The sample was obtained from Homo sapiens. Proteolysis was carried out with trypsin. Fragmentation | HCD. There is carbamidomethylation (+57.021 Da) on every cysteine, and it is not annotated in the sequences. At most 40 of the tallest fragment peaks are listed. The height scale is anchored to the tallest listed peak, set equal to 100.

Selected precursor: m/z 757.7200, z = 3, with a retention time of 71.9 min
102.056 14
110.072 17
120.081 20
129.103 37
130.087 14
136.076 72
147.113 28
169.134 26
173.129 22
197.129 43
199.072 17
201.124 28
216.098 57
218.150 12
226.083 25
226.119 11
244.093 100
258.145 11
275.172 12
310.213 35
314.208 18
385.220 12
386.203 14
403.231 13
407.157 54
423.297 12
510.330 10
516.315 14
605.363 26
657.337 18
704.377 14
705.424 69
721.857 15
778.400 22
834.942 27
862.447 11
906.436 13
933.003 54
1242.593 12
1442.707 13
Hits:
* NEYPVILSIENHCSVIQQK, almost certain, 99%
Formula: C99H159N27O32S
Error: +0.7 ppm
Bond coverage: 11 of 18
Labelled peaks: 102.056 -> E immonium, 110.072 -> H immonium, 129.103 -> y1-H2O, 130.087 -> y1-NH3, 136.076 -> Y immonium, 147.113 -> y1, 169.134 -> int PV-CO, 173.129 -> int LS-CO, 197.129 -> int PV, 201.124 -> int LS, 216.098 -> a2, 226.083 -> b2-H2O, 244.093 -> b2, 258.145 -> y2-NH3, 275.172 -> y2, 310.213 -> int PVI, 314.208 -> int ILS, 385.220 -> y3-H2O, 386.203 -> y3-NH3, 403.231 -> y3, 407.157 -> b3, 423.297 -> int PVIL, 510.330 -> int PVILS, 516.315 -> y4, 721.857 -> y12^2, 778.400 -> y13^2, 834.942 -> y14^2, 862.447 -> y7, 933.003 -> y16^2, 1242.593 -> y10, 1442.707 -> y12